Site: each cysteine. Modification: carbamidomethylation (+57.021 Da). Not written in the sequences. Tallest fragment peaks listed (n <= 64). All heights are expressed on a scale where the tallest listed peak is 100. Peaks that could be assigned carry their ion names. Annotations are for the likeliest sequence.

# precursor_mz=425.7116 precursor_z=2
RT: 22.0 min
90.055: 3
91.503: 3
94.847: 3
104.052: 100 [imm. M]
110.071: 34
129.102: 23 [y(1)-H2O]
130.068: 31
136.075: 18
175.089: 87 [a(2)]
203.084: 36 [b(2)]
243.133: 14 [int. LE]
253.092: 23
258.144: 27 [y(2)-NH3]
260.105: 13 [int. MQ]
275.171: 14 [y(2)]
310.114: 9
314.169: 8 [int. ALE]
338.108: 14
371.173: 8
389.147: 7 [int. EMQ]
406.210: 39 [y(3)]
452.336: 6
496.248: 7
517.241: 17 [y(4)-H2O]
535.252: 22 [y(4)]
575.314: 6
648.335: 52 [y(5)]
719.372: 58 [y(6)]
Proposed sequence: MALEMQK
Estimated confidence: 99%
Modified residues: none
Calculated mass: 849.4088 Da
Mass error: -0.2 ppm
Matched intensity: 76%
Backbone bonds with an ion: 5 of 6
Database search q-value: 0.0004
Organism: Mycolicibacterium smegmatis
Order not fixed by the main ion series: Q6-K7

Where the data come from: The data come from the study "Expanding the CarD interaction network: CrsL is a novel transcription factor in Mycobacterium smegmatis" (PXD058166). The material is from Mycolicibacterium smegmatis. Conditions of this sample: material: cells; genotype: wild type (untagged); time: stationary phase (24 h); medium: Middlebrook 7H9 with 0.2% glycerol and 0.05% Tween 80; extract: anti-FLAG immunoprecipitation eluate. Protein cleavage by trypsin. The fragmentation method was HCD, and the measurements were made on Orbitrap Fusion Lumos.